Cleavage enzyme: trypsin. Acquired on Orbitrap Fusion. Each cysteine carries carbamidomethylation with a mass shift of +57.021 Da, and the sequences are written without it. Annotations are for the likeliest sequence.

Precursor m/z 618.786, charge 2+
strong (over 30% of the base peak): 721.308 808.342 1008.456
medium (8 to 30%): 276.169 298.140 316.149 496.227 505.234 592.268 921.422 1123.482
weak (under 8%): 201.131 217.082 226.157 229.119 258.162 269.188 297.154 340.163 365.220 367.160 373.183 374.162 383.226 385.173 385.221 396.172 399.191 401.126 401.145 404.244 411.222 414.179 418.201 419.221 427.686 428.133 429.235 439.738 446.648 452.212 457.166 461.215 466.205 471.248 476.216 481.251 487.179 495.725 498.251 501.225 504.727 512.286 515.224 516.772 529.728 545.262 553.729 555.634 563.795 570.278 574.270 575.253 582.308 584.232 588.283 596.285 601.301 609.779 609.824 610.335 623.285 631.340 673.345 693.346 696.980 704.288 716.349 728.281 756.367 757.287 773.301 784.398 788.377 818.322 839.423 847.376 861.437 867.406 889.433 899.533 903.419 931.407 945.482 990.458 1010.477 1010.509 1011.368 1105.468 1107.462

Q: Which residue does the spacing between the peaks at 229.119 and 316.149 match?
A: The peaks are 87.030 apart, matching serine (S) with residue mass 87.032.

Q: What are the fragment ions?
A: 276.17 is y2 | 505.23 is y4 | 592.27 is y5 | 808.34 is y7 | 921.42 is y8 | 461.22 is y8^2 | 1008.46 is y9 | 504.73 is y9^2 | 1123.48 is y10 | 229.12 is b2 | 316.15 is b3 | 429.24 is b4 | 373.18 is y3-H2O | 374.16 is y3-NH3 | 903.42 is y8-H2O | 452.21 is y8-H2O^2 | 990.46 is y9-H2O | 495.73 is y9-H2O^2 | 1105.47 is y10-H2O | 553.73 is y10-NH3^2 | 298.14 is b3-H2O | 411.22 is b4-H2O | 609.78 is p-H2O^2 | 217.08 is TD internal

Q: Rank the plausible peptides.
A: LDSLTDSNDTR
Certainty: very high, 99%
Other contenders: none found